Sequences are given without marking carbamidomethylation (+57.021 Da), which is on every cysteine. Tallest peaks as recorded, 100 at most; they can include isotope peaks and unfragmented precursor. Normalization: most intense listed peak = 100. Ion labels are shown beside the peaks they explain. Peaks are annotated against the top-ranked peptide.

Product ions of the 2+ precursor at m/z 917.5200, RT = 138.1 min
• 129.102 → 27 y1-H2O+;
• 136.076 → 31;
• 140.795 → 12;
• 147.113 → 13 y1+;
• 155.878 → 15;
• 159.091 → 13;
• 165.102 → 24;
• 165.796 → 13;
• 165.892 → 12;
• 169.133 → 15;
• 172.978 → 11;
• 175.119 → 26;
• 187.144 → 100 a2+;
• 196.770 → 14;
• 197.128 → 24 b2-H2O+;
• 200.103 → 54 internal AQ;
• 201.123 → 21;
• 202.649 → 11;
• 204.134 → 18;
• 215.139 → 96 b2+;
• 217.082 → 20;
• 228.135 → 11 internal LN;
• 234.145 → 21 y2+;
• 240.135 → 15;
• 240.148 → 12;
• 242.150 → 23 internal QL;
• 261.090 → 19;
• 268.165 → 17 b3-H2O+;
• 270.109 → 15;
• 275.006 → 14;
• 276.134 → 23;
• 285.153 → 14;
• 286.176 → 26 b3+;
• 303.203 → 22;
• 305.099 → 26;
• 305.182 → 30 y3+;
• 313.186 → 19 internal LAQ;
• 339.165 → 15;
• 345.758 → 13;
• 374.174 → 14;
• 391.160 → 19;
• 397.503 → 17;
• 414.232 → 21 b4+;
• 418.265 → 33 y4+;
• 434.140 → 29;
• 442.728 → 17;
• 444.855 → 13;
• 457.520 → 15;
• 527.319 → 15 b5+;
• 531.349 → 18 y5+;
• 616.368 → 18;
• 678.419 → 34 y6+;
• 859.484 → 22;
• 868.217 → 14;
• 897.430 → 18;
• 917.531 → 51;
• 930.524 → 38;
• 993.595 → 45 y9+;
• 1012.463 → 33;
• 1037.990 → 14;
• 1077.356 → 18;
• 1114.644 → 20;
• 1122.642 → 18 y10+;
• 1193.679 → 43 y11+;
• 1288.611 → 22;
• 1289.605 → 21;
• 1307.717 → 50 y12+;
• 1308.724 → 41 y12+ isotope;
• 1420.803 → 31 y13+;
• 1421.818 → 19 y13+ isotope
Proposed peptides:
1. TLAQLNAETTLFIIASK 0.99
Modifications: none
Formula: C83H140N20O26
Theoretical neutral mass: 1833.0248 Da
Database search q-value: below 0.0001
Measured neutral mass: 1833.025 Da
Likely interfering peptide: FQDTTEALAAATALVEGK (2+), giving 204.134 y2+ | 276.134 b2+ | 391.160 b3+ | 616.368 y6+ | 859.484 y9+ | 930.524 y10+ | 1114.644 y12+

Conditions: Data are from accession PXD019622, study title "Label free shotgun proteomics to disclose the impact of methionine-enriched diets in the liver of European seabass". The biological material was derived from Dicentrarchus labrax. For digestion, trypsin was used. Instrument for these spectra: Q Exactive.